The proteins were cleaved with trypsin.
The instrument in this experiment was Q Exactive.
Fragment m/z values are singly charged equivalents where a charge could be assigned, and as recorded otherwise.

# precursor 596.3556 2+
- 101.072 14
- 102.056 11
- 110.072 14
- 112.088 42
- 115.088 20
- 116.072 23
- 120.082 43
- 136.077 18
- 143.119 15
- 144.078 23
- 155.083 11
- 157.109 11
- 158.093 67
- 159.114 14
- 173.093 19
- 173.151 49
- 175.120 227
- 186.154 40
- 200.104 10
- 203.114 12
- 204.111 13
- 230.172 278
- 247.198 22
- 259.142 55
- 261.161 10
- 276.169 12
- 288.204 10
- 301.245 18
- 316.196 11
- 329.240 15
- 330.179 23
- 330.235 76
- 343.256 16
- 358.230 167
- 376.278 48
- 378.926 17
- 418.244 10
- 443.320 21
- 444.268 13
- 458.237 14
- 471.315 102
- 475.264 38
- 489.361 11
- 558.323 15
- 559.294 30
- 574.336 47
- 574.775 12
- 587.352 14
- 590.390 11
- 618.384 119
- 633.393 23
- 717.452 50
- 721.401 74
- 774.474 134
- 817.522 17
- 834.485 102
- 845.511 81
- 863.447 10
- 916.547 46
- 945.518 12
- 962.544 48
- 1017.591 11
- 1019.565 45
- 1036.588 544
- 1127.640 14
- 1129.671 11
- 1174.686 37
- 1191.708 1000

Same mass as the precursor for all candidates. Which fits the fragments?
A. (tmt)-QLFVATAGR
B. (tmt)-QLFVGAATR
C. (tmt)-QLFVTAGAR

It is B, (tmt)-QLFVGAATR. Matching the b and y ions to the spectrum gives 10 for A, 15 for B and 10 for C.

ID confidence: very high
Peak annotations: 101.072 [imm. Q], 112.088 [imm. R-NH3], 120.082 [imm. F], 157.109 [y1-H2O], 158.093 [y1-NH3], 175.120 [y1], 200.104 [int GAA], 230.172 [whole tag], 259.142 [y2-NH3], 276.169 [y2], 330.179 [y3-NH3], 330.235 [a1], 358.230 [b1], 418.244 [y4], 443.320 [a2], 458.237 [y5-NH3], 471.315 [b2], 475.264 [y5], 574.336 [y6], 587.352 [precursor-H2O++], 590.390 [a3], 618.384 [b3], 717.452 [b4], 721.401 [y7], 774.474 [b5], 817.522 [a6], 834.485 [y8], 845.511 [b6], 916.547 [b7], 1017.591 [b8], 1191.708 [precursor]